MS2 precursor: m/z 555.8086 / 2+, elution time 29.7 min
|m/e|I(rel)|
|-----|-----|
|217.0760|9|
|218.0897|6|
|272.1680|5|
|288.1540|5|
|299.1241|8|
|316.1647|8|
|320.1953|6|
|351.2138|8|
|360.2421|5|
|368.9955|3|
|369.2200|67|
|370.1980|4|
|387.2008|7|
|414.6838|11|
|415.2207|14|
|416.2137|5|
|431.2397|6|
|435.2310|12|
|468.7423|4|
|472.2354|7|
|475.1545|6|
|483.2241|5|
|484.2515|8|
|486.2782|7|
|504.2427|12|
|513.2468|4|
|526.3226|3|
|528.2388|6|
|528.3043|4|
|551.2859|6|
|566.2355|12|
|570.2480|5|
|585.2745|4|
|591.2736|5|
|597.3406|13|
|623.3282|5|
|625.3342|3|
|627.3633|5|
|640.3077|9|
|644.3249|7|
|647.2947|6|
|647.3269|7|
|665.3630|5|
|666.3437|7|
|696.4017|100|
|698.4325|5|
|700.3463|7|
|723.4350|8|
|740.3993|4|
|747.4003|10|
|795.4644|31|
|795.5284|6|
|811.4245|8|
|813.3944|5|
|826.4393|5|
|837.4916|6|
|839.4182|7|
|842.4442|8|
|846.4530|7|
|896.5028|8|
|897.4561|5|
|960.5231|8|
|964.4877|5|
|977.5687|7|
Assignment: TDVVVIDPPR
How sure: secure
Formula: C49H83N13O16
Theoretical neutral mass: 1109.6081 Da
Matched intensity: 42%
Taxon: Caulobacter vibrioides
Precursor neutral mass: 1109.603 Da
Order not fixed by the main ion series: T1-V3, P9-R10
Annotation: 696.4017 (y6), 369.2200 (y3), 795.4644 (y7), 415.2207 (b4), 597.3406 (y5), 484.2515 (y4), 351.2138 (y3-H2O), 288.1540 (a3), 272.1680 (y2), 627.3633 (b6)

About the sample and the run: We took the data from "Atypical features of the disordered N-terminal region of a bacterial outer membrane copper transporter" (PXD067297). Sample: Caulobacter vibrioides NA1000. Conditions of this sample: strain: NA1000; medium: PYE. Digested with trypsin. Analysis was carried out on timsTOF Pro.